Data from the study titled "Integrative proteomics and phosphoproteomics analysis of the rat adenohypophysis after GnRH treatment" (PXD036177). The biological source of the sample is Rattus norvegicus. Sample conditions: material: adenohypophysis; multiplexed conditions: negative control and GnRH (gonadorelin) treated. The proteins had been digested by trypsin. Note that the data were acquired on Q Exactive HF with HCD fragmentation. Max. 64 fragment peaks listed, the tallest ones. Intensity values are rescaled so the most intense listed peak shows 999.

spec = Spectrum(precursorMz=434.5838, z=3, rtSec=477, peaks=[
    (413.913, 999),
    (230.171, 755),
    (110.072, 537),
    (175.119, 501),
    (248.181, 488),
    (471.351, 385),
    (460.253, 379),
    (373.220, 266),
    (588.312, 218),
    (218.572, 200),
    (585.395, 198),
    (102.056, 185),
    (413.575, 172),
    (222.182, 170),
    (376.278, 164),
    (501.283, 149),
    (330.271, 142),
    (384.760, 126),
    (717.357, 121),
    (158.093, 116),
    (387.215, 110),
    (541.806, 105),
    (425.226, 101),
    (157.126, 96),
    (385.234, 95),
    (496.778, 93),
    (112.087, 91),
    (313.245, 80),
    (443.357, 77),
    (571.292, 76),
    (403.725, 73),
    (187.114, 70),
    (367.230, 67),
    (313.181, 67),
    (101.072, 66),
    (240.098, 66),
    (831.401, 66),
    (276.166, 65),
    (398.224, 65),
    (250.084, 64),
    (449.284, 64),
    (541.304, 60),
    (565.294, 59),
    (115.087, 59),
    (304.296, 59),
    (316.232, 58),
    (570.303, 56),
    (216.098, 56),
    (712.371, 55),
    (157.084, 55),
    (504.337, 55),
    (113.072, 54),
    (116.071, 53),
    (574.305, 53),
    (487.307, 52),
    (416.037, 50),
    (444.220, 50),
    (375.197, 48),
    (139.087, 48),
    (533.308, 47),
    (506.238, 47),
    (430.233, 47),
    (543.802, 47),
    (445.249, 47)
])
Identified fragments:
y1+ +R: 175.119
y2+ +T: 276.166
y3+ +P: 373.220
y3++: 187.114
y4+ +S: 460.253
y5+ +Q: 588.312
y6+ +E: 717.357
y7+ +N: 831.401
b2+ +K(tmt)L: 471.351
b3+ +N: 585.395
y1-NH3+: 158.093
y5-H2O+: 570.303
a1+: 330.271
a2+: 443.357
imm(Q): 101.072
imm(E): 102.056
imm(R-NH3): 112.087
intact tag: 230.171
Proposed sequence: K(tmt)LNEQSPTR
Certainty: 0.95
Modifications: a TMT 6/10/11-plex tag on K1; Molecular formula: C52[13C]4H97N16[15N]O18; Calculated mass: 1300.7302 Da; Matched intensity: 41%; Cleavages seen: 7 of 8; Protein match: Vesicle-trafficking protein SEC22b (Sec22b, Q4KM74); Taxon: Rattus norvegicus; Measured neutral mass: 1300.730 Da; Residues whose order the peaks leave open: K1-L2